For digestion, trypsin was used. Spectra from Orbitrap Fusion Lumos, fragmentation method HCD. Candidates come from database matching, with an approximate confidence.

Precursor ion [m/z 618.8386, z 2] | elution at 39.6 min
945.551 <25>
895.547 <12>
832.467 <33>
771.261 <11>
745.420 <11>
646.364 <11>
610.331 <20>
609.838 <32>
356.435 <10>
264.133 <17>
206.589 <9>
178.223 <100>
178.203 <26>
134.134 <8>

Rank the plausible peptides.
- QYISVK[GG]TQR (99%)

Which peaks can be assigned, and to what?
646.364 -> y4; 745.420 -> y5; 832.467 -> y6; 945.551 -> y7; 264.133 -> a2; 609.838 -> p-H2O 2+; 610.331 -> p-NH3 2+

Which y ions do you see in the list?
y4, y5, y6 and y7.

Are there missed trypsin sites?
Zero.

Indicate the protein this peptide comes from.
Ribosomal RNA processing protein 1 homolog B (RRP1B, Q14684), residues 33 to 41.

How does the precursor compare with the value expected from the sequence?
Compared with the calculated m/z (618.8384), the error amounts to +0.3 ppm.